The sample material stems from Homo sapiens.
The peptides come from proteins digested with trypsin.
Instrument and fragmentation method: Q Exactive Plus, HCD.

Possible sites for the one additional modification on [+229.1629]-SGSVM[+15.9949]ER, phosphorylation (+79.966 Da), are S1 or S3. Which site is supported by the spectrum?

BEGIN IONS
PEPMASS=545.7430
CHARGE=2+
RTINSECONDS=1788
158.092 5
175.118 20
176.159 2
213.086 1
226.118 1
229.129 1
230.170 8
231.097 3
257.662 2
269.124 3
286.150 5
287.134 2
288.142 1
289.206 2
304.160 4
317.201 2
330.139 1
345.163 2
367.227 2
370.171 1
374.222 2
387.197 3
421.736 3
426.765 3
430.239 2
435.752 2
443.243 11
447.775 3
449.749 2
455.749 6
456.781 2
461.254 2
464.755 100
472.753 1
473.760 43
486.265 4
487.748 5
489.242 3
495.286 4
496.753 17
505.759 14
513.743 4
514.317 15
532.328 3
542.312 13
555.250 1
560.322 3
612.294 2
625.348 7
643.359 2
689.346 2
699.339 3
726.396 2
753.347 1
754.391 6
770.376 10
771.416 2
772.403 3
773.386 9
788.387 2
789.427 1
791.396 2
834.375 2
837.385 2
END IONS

What is seen for b1 at 317.201 and b2 at 374.222 fits S3 and does not fit S1. It sits on S3: [+229.1629]-SGS[+79.9663]VM[+15.9949]ER.

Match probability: 0.99
Peak labels: 158.092 = y1-NH3; 175.118 = y1; 230.170 = tag ion; 286.150 = y2-H2O; 287.134 = y2-NH3; 289.206 = a1; 304.160 = y2; 317.201 = b1; 374.222 = b2; 387.197 = y3-CH4SO; 443.243 = b3-H3PO4; 486.265 = y4-CH4SO; 496.753 = p-H3PO4++; 513.743 = p-CH4SO++; 542.312 = b4-H3PO4; 689.346 = b5-H3PO4